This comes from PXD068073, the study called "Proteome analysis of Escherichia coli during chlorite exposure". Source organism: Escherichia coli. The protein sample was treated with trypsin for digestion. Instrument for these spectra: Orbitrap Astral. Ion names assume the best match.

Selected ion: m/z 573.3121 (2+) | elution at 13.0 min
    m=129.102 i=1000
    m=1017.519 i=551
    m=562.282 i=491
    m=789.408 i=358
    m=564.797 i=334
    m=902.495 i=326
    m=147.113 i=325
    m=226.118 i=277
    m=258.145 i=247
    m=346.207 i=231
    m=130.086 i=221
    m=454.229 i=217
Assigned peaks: 129.102 y1-H2O, 1017.519 y9, 562.282 y5, 789.408 y7, 564.797 p-NH3^2, 902.495 y8, 147.113 y1, 226.118 b2-H2O, 258.145 y2-NH3, 346.207 y3, 130.086 y1-NH3, 454.229 b4-NH3
Peptide matches:
* KDLNLTDAQK (prob. 99%)
Modifications: none
Theoretical neutral mass: 1144.6088 Da
Share of listed intensity explained: 100%
Bond coverage: 6 of 9
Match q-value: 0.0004
Taxon: Escherichia coli
Measured neutral mass: 1144.610 Da
Residues whose order the peaks leave open: N4-L5, T6-D7, A8-Q9